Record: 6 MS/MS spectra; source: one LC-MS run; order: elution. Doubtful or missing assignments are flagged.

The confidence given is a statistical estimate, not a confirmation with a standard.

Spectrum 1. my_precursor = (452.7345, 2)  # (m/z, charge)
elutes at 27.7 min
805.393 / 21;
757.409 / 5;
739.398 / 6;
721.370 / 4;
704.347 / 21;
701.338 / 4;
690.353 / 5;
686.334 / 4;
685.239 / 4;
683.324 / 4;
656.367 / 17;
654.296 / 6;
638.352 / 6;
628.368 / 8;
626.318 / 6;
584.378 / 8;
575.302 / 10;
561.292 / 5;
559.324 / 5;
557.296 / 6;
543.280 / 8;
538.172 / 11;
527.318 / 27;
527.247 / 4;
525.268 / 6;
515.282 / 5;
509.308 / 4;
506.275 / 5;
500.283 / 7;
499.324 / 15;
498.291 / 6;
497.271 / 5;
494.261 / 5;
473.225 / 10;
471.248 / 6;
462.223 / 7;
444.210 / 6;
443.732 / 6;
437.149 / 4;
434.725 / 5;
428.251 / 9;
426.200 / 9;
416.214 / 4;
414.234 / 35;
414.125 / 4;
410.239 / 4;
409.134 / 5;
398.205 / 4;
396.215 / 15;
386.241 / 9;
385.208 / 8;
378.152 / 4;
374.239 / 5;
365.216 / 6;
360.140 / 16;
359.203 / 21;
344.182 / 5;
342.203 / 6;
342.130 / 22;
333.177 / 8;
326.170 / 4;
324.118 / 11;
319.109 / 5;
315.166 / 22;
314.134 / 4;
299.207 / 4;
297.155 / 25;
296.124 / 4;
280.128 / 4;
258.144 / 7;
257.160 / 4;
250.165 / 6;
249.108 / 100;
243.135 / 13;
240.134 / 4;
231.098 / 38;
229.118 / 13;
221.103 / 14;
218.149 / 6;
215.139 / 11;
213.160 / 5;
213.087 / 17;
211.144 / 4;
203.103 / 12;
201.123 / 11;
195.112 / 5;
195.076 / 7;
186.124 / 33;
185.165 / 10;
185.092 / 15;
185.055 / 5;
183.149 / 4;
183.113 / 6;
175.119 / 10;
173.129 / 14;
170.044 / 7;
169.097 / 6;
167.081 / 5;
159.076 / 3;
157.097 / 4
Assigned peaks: {"y2 +TE": 249.108, "y3 +E": 378.152, "b2 +GK": 186.124, "b3 +E": 315.166, "b4 +V": 414.234, "b5 +I": 527.318, "b6 +E": 656.367, "b7 +T": 757.409, "y2-H2O": 231.098, "y3-H2O": 360.140, "y4-H2O": 473.225, "y6-H2O": 701.338, "b2-NH3": 169.097, "b3-H2O": 297.155, "b5-H2O": 509.308, "b6-H2O": 638.352, "b7-H2O": 739.398, "a4": 386.241, "a5": 499.324, "a6": 628.368, "p-H2O^2": 443.732, "int. IET-H2O": 326.170, "int. EVI": 342.203, "int. IET": 344.182, "int. EVIE": 471.248}
Interpretation: GKEVIETE (secure)
Elemental formula: C38H65N9O16
Monoisotopic mass: 903.4549 Da
Matched intensity: 42%
Cleavages seen: 6 of 7
From protein: Large ribosomal subunit protein bL32 (rpmF, O67187)
Species: Aquifex aeolicus

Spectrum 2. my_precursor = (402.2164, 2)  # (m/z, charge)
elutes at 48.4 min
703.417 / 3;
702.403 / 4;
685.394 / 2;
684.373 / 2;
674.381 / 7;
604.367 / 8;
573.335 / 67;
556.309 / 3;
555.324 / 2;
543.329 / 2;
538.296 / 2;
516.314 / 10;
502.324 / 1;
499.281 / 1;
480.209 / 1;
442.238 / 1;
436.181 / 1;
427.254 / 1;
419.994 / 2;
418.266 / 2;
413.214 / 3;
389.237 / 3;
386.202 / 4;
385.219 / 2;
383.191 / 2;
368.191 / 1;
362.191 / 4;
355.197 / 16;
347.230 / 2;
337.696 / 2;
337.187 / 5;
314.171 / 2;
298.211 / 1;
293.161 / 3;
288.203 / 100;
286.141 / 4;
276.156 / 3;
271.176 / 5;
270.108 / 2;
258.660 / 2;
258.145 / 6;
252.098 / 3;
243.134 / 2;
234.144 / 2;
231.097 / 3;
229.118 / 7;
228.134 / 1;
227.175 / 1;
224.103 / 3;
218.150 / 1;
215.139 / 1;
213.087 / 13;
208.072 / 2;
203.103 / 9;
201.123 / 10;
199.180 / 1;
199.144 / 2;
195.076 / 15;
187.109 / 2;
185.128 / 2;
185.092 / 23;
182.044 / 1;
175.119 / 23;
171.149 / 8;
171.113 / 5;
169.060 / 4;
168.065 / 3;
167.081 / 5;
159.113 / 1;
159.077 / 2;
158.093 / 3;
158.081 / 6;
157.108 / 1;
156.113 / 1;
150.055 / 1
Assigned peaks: {"y1 +R": 175.119, "y2 +L": 288.203, "y4 +ID": 516.314, "y4^2": 258.660, "y5 +G": 573.335, "y6 +T": 674.381, "y6^2": 337.696, "b2 +ET": 231.097, "y1-H2O": 157.108, "y1-NH3": 158.093, "y2-NH3": 271.176, "y3-H2O": 385.219, "y3-NH3": 386.202, "y5-H2O": 555.324, "y5-NH3": 556.309, "b2-H2O": 213.087, "b3-H2O": 270.108, "b4-H2O": 383.191, "a2": 203.103, "int. TG": 159.077, "int. GI": 171.113, "int. ID-CO": 201.123, "int. ID": 229.118, "int. GID": 286.141}
Interpretation: ETGIDLR (secure)
Elemental formula: C33H58N10O13
Monoisotopic mass: 802.4185 Da
Matched intensity: 62%
Cleavages seen: 5 of 6
From protein: Chaperone protein DnaK (dnaK, O67118)
Species: Aquifex aeolicus

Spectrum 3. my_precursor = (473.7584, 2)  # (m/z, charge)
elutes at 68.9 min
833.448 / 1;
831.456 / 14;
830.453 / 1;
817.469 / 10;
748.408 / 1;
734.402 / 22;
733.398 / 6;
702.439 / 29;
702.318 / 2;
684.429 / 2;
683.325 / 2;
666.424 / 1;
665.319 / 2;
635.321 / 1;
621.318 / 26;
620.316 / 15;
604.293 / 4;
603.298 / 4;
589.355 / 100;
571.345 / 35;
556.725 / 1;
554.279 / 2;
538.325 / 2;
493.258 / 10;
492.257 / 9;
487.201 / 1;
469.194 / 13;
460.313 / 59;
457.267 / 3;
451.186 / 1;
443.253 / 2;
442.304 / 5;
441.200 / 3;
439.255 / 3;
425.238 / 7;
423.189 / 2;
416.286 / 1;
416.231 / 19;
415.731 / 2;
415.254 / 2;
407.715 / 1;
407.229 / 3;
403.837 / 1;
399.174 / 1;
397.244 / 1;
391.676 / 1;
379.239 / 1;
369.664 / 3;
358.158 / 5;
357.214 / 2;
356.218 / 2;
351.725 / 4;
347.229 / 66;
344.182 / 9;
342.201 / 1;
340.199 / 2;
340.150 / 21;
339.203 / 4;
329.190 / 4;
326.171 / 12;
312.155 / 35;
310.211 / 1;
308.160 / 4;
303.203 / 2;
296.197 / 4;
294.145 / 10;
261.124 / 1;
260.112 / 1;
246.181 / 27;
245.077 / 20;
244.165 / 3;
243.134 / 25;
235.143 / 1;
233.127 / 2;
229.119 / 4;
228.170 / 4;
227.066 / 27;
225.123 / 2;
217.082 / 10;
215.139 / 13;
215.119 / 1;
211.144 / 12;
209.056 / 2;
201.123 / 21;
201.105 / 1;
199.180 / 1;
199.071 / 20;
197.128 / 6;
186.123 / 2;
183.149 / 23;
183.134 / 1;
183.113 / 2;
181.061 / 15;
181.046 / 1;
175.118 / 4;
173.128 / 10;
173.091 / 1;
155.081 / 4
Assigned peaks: {"y2 +VK": 246.181, "y3 +T": 347.229, "y4 +I": 460.313, "y5 +E": 589.355, "y6 +I": 702.439, "y6^2": 351.725, "y7 +D": 817.469, "b2 +ED": 245.077, "b3 +I": 358.158, "b4 +E": 487.201, "y2-H2O": 228.170, "y4-H2O": 442.304, "y5-H2O": 571.345, "y6-H2O": 684.429, "b2-H2O": 227.066, "b3-H2O": 340.150, "b4-H2O": 469.194, "b6-H2O": 683.325, "a2": 217.082, "int. TV-CO": 173.128, "int. TV-H2O": 183.113, "int. IT-H2O": 197.128, "int. TV": 201.123, "int. IT": 215.139, "int. IE-H2O": 225.123, "int. DI": 229.119, "int. IE": 243.134, "int. EIT-H2O": 326.171, "int. EIT": 344.182, "int. IEI": 356.218, "int. EITV": 443.253, "int. IEIT": 457.267}
Interpretation: EDIEITVK (secure)
Elemental formula: C41H71N9O16
Monoisotopic mass: 945.5019 Da
Matched intensity: 61%
Cleavages seen: 6 of 7
From protein: Small heat shock protein (Class I) (hspC, O67316)
Species: Aquifex aeolicus

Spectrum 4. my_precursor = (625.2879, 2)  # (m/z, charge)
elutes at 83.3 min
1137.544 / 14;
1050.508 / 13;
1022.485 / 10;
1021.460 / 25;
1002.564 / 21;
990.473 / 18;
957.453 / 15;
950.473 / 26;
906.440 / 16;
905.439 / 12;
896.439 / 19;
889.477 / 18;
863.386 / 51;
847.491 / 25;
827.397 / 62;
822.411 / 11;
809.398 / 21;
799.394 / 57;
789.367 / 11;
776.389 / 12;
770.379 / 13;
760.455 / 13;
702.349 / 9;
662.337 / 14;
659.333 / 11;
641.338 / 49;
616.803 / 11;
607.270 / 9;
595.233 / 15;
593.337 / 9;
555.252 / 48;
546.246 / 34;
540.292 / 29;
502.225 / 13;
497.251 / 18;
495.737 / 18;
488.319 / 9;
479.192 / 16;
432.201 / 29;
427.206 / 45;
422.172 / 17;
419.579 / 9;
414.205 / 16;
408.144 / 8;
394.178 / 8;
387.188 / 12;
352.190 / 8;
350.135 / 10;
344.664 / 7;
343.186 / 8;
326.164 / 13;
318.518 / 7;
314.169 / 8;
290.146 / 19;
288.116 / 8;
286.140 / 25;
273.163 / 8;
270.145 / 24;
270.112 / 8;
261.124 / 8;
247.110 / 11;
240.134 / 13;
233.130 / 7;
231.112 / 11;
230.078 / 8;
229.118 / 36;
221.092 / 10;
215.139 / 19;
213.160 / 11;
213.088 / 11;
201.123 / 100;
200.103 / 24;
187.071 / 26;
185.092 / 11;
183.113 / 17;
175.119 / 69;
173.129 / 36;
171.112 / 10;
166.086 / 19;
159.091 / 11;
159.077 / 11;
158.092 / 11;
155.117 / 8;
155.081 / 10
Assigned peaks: {"y1 +R": 175.119, "y7": 863.386, "y7^2": 432.201, "y9 +GT": 1021.460, "b2 +DI": 229.118, "b3 +G": 286.140, "b4 +T": 387.188, "y1-NH3": 158.092, "y7-CH4SO": 799.394, "y9-H2O^2": 502.225, "a2": 201.123}
Interpretation: DIGTPSEDLM[Oxidation]R (favoured)

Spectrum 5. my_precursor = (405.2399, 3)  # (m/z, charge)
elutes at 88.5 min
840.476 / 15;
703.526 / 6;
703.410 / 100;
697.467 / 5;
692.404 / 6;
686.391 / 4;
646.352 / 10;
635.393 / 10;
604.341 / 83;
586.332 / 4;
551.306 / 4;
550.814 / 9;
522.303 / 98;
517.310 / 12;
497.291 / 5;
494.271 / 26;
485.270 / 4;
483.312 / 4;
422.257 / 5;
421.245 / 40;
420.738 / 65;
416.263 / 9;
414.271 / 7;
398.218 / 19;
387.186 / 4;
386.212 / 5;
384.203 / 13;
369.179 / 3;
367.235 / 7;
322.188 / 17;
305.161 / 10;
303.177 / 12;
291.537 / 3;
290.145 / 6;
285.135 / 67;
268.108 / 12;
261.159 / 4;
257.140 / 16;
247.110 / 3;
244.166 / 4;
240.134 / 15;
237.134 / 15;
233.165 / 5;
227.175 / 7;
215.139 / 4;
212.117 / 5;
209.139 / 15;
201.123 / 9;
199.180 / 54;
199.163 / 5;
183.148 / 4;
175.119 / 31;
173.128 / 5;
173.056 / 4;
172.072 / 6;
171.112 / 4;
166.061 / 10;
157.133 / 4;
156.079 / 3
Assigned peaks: {"y1 +R": 175.119, "y2 +Q": 303.177, "y3 +L": 416.263, "y4 +T": 517.310, "y5 +S": 604.341, "y6 +V": 703.410, "y7 +H": 840.476, "y7^2": 420.738, "y8^2 +F": 494.271, "y9^2 +I": 550.814, "b2 +LI": 227.175, "y5-H2O": 586.332, "y8-H2O^2": 485.270, "a2": 199.180, "int. HV-CO": 209.139, "int. TL": 215.139, "int. IF-CO": 233.165, "int. HV": 237.134, "int. FH-CO": 257.140, "int. IF": 261.159, "int. FH": 285.135, "int. FHV": 384.203, "int. IFH": 398.218}
Interpretation: LIFHVSTLQR (secure)
Elemental formula: C56H92N16O14
Monoisotopic mass: 1212.6979 Da
Matched intensity: 63%
Cleavages seen: 9 of 9
From protein: Uncharacterized protein aq_1850 (aq_1850, O67702)
Species: Aquifex aeolicus

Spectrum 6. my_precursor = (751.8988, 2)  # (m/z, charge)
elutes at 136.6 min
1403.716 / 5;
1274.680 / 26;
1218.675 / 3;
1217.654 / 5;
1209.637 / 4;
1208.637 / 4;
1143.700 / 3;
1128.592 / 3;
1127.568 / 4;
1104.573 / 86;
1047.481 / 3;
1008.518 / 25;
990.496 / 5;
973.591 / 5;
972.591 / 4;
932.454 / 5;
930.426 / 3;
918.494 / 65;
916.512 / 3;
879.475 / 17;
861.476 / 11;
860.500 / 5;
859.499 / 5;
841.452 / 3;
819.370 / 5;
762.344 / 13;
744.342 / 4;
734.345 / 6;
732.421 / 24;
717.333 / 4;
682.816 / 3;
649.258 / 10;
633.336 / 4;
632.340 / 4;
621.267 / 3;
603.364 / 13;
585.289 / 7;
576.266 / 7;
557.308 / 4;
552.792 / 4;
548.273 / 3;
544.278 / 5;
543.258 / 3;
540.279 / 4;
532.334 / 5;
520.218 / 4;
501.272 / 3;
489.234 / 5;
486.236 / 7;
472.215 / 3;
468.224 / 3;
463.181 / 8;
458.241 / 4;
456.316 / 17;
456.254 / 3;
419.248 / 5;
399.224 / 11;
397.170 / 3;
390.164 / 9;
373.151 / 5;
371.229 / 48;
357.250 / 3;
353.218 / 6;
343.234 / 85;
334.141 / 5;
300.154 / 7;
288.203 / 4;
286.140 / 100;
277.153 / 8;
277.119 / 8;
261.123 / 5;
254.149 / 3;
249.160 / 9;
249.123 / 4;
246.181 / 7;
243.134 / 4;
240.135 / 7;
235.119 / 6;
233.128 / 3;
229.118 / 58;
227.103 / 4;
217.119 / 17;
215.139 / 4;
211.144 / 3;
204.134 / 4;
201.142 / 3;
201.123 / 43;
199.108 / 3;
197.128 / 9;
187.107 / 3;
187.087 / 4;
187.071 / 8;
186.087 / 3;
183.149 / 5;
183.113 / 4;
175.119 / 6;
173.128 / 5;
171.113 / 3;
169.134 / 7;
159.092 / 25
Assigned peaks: {"y2 +VK": 246.181, "y3 +P": 343.234, "y4 +I": 456.316, "y7 +EFE": 861.476, "y8 +G": 918.494, "y9 +W": 1104.573, "y9^2": 552.792, "y10 +I": 1217.654, "y11 +G": 1274.680, "y12 +E": 1403.716, "b2 +VE": 229.118, "b3 +G": 286.140, "b4 +I": 399.224, "b9": 1047.481, "y9-NH3^2": 544.278, "a2": 201.123, "a4": 371.229, "int. PV-CO": 169.134, "int. GI": 171.113, "int. IP-CO": 183.149, "int. EG": 187.071, "int. PV": 197.128, "int. IP": 211.144, "int. EI-CO": 215.139, "int. EI": 243.134, "int. EF-CO": 249.123, "int. EF": 277.119, "int. EGI": 300.154, "int. GEF": 334.141, "int. WGE": 373.151, "int. GEFE": 463.181, "int. EGIW": 486.236, "int. WGEF": 520.218, "Imm-W": 159.092}
Interpretation: VEGIWGEFEIPVK (secure)
Elemental formula: C72H107N15O20
Monoisotopic mass: 1501.7817 Da
Matched intensity: 65%
Cleavages seen: 9 of 12
From protein: 2-dehydropantoate 2-reductase (aq_1727, O67619)
Species: Aquifex aeolicus

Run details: The biological source of the sample is Aquifex aeolicus. Experimental condition: strain: VF5; material: cells; medium: SME mineral medium with thiosulfate under H2/CO2; time: late exponential phase; extract: total protein extract (5% SDS), S-Trap digestion. Proteins were proteolysed with trypsin. Spectra were acquired by HCD fragmentation; the instrument was Q Exactive.